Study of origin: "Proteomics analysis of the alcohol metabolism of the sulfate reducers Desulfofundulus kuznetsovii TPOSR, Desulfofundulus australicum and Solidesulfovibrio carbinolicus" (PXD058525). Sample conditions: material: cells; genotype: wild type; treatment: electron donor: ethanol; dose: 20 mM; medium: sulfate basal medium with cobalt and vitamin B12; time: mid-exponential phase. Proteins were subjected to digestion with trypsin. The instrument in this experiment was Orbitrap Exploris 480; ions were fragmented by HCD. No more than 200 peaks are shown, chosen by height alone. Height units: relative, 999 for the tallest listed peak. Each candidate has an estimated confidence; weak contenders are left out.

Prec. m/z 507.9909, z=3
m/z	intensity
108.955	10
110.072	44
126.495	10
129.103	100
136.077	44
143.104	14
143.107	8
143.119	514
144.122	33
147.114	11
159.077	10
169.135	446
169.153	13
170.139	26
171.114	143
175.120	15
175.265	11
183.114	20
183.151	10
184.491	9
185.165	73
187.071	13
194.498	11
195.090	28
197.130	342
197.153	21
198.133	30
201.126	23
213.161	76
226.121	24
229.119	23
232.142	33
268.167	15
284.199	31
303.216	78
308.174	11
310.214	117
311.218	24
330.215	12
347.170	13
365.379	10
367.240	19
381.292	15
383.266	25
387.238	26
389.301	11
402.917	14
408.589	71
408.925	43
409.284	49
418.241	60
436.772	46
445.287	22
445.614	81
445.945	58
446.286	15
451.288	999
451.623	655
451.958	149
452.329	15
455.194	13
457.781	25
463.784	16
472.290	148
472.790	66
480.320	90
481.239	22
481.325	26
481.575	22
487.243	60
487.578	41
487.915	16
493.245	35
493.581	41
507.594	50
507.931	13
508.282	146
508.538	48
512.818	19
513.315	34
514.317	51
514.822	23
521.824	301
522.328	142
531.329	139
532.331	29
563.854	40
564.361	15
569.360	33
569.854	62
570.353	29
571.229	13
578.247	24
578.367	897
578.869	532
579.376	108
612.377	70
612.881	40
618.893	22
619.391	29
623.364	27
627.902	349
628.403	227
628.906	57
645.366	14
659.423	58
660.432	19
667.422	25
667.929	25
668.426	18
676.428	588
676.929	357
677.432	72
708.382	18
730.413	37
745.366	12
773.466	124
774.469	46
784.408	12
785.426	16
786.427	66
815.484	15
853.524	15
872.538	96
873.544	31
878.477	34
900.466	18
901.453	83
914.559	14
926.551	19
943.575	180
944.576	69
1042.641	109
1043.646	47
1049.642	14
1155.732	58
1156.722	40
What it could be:
1. GLPVIVAVNKIDRK (confidence 0.99)
Elemental formula: C69H124N20O18
Precursor error: +7.0 ppm
Intensity explained: 83%
Bonds covered: 12 of 13
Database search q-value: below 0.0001
Precursor neutral mass: 1520.951 Da
Order not shown by the fragments: G1-L2
Fragment annotation:
- 129.10: y1-H2O
- 143.12: a2
- 144.12: a2 M+1
- 147.11: y1
- 169.14: int(PV-CO)
- 170.14: int(PV-CO) M+1
- 171.11: b2
- 185.17: int(VI-CO)
- 197.13: int(PV)
- 198.13: int(PV) M+1
- 201.13: int(ID-CO)
- 213.16: int(VI)
- 229.12: int(ID)
- 268.17: b3
- 284.20: int(IVA)
- 303.22: y2
- 310.21: int(LPV)
- 311.22: int(LPV) M+1
- 330.22: y5²⁺
- 367.24: b4
- 383.27: int(VIVA)
- 387.24: y6²⁺
- 409.28: int(PVIV)
- 418.24: y3
- 436.77: y7²⁺
- 451.29: y12³⁺
- 451.62: y12³⁺ M+1
- 451.96: y12³⁺ M+2
- 452.33: a5
- 472.29: y8²⁺
- 472.79: y8²⁺ M+1
- 480.32: b5
- 481.33: b5 M+1
- 512.82: y9-H2O²⁺
- 513.32: y4-H2O
- 521.82: y9²⁺
- 522.33: y9²⁺ M+1
- 531.33: y4
- 532.33: y4 M+1
- 569.36: y10-H2O²⁺
- 569.85: y10-NH3²⁺
- 570.35: y10-NH3²⁺ M+1
- 578.37: y10²⁺
- 578.87: y10²⁺ M+1
- 579.38: y10²⁺ M+2
- 618.89: y11-H2O²⁺
- 619.39: y11-NH3²⁺
- 627.90: y11²⁺
- 628.40: y11²⁺ M+1
- 628.91: y11²⁺ M+2
- 659.42: y5
- 660.43: y5 M+1
- 667.42: y12-H2O²⁺
- 667.93: y12-H2O²⁺ M+1
- 668.43: y12-H2O²⁺ M+2
- 676.43: y12²⁺
- 676.93: y12²⁺ M+1
- 677.43: y12²⁺ M+2
- 773.47: y6
- 774.47: y6 M+1
- 872.54: y7
- 873.54: y7 M+1
- 926.55: y8-NH3
- 943.58: y8
- 944.58: y8 M+1
- 1042.64: y9
- 1043.65: y9 M+1
- 1155.73: y10